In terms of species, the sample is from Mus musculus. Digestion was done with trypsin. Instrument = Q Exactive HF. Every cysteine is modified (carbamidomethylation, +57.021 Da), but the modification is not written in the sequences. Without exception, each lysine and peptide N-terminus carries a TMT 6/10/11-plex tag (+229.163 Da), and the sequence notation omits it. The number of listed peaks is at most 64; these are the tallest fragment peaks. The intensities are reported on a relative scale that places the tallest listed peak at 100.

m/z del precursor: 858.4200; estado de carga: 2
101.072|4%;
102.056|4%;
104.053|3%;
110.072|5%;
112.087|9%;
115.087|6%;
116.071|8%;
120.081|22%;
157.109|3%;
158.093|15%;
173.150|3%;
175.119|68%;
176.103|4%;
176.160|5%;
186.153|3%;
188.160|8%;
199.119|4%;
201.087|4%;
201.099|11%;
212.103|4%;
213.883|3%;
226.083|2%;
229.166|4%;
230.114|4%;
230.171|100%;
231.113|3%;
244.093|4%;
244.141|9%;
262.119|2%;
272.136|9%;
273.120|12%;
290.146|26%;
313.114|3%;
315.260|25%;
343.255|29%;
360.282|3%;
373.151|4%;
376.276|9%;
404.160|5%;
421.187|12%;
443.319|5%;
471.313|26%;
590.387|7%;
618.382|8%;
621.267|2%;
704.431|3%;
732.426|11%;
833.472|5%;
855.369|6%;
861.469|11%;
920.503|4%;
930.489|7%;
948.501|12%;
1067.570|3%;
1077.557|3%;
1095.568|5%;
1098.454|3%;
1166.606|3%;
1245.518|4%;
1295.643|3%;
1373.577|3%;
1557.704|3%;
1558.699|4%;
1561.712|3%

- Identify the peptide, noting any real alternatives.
  IQFNESFAEMN(deam)R (prob. 99%)

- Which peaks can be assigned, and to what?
  101.072 = imm Q; 102.056 = imm E; 104.053 = imm M; 112.087 = imm R-NH3; 120.081 = imm F; 157.109 = y1-H2O; 158.093 = y1-NH3; 175.119 = y1; 201.087 = internal-AE; 226.083 = internal-NE-H2O; 230.171 = intact tag; 244.093 = internal-NE; 262.119 = internal-FN; 272.136 = y2-H2O; 273.120 = y2-NH3; 290.146 = y2; 315.260 = a1; 343.255 = b1; 404.160 = y3-NH3; 421.187 = y3; 443.319 = a2; 471.313 = b2; 590.387 = a3; 618.382 = b3; 621.267 = y5; 704.431 = a4; 732.426 = b4; 833.472 = a5; 855.369 = y7; 861.469 = b5; 920.503 = a6; 930.489 = b6-H2O; 948.501 = b6; 1067.570 = a7; 1077.557 = b7-H2O; 1095.568 = b7; 1098.454 = y9; 1166.606 = b8; 1245.518 = y10; 1295.643 = b9; 1373.577 = y11

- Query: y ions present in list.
  y1, y2, y3, y5, y7, y9, y10 and y11.

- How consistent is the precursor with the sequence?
  Referenced to the computed m/z of 858.4167, the error is +3.9 ppm.